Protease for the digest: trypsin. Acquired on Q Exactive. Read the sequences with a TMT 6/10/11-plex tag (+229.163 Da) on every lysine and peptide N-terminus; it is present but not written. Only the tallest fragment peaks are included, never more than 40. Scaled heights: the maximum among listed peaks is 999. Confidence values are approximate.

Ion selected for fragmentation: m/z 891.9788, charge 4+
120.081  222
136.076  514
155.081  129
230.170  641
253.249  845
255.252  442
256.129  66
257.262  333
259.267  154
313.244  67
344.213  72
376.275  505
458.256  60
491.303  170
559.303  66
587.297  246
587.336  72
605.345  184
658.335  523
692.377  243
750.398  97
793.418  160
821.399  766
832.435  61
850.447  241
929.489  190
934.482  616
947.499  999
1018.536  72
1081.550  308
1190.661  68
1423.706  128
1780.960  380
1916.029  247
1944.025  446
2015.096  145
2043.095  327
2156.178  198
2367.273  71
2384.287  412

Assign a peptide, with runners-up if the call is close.
NNEAYLFINDKYVLLDYAPGTSNDK (secure, 99%)

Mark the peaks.
947.499 (y7), 821.399 (b5), 230.170 (tag ion), 934.482 (b6), 658.335 (b4), 136.076 (immonium Y), 376.275 (y1), 1944.025 (b12), 2384.287 (b16), 1780.960 (b11), 2043.095 (b13), 1081.550 (b7), 1916.029 (a12), 587.297 (b3), 692.377 (y4), 850.447 (y6), 120.081 (immonium F), 2156.178 (b14), 929.489 (y7-H2O), 605.345 (y3), 491.303 (y2), 793.418 (y5), 2015.096 (a13), 155.081 (internal-PG), 1423.706 (b10), 750.398 (internal-NDKY), 587.336 (y3-H2O), 344.213 (b1), 1018.536 (y8), 2367.273 (b16-NH3), 559.303 (a3), 256.129 (internal-PGT), 832.435 (y6-H2O), 458.256 (b2)

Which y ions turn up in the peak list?
y1, y2, y3, y4, y5, y6, y7 and y8.

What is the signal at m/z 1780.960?
Ion b11 is the peak at m/z 1780.960: the first 11 residues (NNEAYLFINDK), charge 1+.

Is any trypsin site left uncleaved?
missed=1; after K11.

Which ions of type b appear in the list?
b1, b2, b3, b4, b5, b6, b7, b10, b11, b12, b13, b14 and b16.